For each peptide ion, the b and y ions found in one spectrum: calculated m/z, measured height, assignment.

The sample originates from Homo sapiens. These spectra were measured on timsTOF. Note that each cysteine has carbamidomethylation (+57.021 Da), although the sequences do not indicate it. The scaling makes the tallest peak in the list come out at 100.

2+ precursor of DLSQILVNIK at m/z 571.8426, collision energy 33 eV
374.2398,73% "y3+"
473.3082,100% "y4+"
557.2930,65% "b5+"
586.3923,45% "y5+"
699.4763,68% "y6+"
827.5349,22% "y7+"
914.5670,68% "y8+"

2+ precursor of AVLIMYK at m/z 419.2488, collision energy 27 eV
284.1969,68% "b3+"
310.1761,76% "y2+"
441.2166,84% "y3+"
554.3007,100% "y4+"
667.3848,73% "y5+"
691.3848,46% "b6+"
766.4532,33% "y6+"

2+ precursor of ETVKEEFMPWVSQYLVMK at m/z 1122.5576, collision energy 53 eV
278.1533,100% "y2+"
458.2609,92% "b4+"
587.3035,85% "b5+"
716.3461,69% "b6+"
863.4146,27% "b7+"
868.4597,81% "y7+"
1250.6602,24% "y10+"

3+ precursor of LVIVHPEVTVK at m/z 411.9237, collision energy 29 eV
246.1812,68% "y2+"
347.2289,71% "y3+"
446.2973,35% "y4+"
511.3057,100% "y9++"
672.3926,80% "y6+"
809.4516,22% "y7+"

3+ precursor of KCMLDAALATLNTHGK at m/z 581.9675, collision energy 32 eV
289.1329,32% "b2+"
341.1932,36% "y3+"
421.2299,39% "y8++"
442.2408,33% "y4+"
452.2250,36% "b8++"
513.2905,56% "y10++"
533.2574,44% "b4+"
538.2674,44% "b10++"
556.2838,32% "y5+"
606.3226,47% "y12++"
648.2844,34% "b5+"
669.3679,62% "y6+"
719.3215,33% "b6+"
770.4155,100% "y7+"
770.8842,15% "b14++"
790.3586,75% "b7+"
808.4001,32% "y15++"
841.4526,21% "y8+"
903.4427,10% "b8+"
954.5367,23% "y9+"
974.4798,23% "b9+"
1025.5739,20% "y10+"

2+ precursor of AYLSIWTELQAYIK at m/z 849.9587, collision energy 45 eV
235.1077,95% "b2+"
348.1918,49% "b3+"
423.2602,98% "y3+"
435.2238,63% "b4+"
494.2973,80% "y4+"
548.3079,83% "b5+"
622.3559,45% "y5+"
864.4825,73% "y7+"
965.5302,78% "y8+"
1077.5615,33% "b9+"
1151.6095,100% "y9+"

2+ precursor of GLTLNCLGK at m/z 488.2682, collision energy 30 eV
272.1605,30% "b3+"
317.2183,48% "y3+"
477.2490,56% "y4+"
591.2919,100% "y5+"
659.3181,35% "b6+"
704.3760,68% "y6+"
772.4022,20% "b7+"
805.4236,43% "y7+"

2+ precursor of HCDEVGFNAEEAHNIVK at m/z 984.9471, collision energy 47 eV
298.0968,33% "b2+"
413.1238,91% "b3+"
542.1664,69% "b4+"
610.3671,10% "y5+"
641.2348,41% "b5+"
698.2562,100% "b6+"
810.4468,8% "y7+"
845.3246,40% "b7+"
939.4894,38% "y8+"
1124.5695,26% "y10+"

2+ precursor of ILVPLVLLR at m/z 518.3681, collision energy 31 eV
227.1754,45% "b2+"
326.2438,21% "b3+"
401.2871,22% "y3+"
423.2966,22% "b4+"
500.3555,37% "y4+"
536.3807,7% "b5+"
613.4396,39% "y5+"
710.4923,100% "y6+"
809.5607,40% "y7+"
922.6448,27% "y8+"

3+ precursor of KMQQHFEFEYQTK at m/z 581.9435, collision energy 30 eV
388.2013,19% "b3+"
538.7527,40% "b8++"
539.2824,18% "y4+"
546.2559,22% "y8++"
603.2740,56% "b9++"
614.7853,73% "y9++"
653.3188,61% "b5+"
668.3250,50% "y5+"
684.8057,100% "b10++"
748.8350,81% "b11++"
800.3872,44% "b6+"
808.3641,92% "y12++"
815.3934,51% "y6+"
929.4298,18% "b7+"
944.4360,35% "y7+"
1091.5044,31% "y8+"